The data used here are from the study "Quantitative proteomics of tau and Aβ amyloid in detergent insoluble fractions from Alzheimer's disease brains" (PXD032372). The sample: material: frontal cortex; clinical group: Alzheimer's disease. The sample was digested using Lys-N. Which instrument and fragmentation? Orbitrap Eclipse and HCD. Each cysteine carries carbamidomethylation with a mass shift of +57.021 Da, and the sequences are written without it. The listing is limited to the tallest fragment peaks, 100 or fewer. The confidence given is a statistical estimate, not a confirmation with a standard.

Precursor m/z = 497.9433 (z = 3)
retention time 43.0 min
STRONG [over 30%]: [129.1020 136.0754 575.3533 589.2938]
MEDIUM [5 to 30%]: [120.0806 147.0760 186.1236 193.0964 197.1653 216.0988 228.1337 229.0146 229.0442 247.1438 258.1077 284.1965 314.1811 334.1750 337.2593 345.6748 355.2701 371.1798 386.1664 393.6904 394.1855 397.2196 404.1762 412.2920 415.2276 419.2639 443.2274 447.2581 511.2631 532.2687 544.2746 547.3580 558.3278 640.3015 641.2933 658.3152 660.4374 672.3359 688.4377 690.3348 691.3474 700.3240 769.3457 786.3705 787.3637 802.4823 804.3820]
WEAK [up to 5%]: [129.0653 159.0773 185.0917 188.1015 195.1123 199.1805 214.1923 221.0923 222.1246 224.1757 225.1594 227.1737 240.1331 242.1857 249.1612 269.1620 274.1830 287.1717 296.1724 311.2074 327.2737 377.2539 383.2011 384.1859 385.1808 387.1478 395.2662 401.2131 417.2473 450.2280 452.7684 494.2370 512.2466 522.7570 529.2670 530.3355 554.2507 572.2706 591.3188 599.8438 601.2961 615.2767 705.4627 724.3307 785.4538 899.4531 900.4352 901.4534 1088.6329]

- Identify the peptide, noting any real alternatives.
  KILGYINTGKQEGA
Certainty: 0.99
Other candidates: none close

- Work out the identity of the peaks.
  147.0760	y2 +GA
404.1762	y4 +QE
532.2687	y5 +K
589.2938	y6 +G
690.3348	y7 +T
345.6748	y7^2
804.3820	y8 +N
242.1857	b2 +KI
355.2701	b3 +L
412.2920	b4 +G
575.3533	b5 +Y
688.4377	b6 +I
802.4823	b7 +N
1088.6329	b10 +TGK
129.0653	y2-H2O
258.1077	y3-H2O
386.1664	y4-H2O
387.1478	y4-NH3
572.2706	y6-NH3
672.3359	y7-H2O
786.3705	y8-H2O
787.3637	y8-NH3
393.6904	y8-H2O^2
394.1855	y8-NH3^2
899.4531	y9-H2O
900.4352	y9-NH3
450.2280	y9-H2O^2
224.1757	b2-H2O
225.1594	b2-NH3
337.2593	b3-H2O
395.2662	b4-NH3
558.3278	b5-NH3
785.4538	b7-NH3
599.8438	b11-H2O^2
214.1923	a2
327.2737	a3
547.3580	a5
159.0773	internal TG
186.1236	internal GK
188.1015	internal NT-CO
193.0964	internal GY-CO
199.1805	internal IL-CO
216.0988	internal NT
221.0923	internal GY
227.1737	internal IL
228.1337	internal IN
269.1620	internal TGK-H2O
284.1965	internal ILG
287.1717	internal TGK
314.1811	internal GKQ
334.1750	internal LGY
401.2131	internal NTGK
415.2276	internal TGKQ
443.2274	internal GKQE
447.2581	internal ILGY
136.0754	imm. Y

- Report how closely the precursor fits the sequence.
  The calculated value is m/z 497.9437, and the resulting error is -0.8 ppm.

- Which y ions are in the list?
  y2, y4, y5, y6, y7 and y8.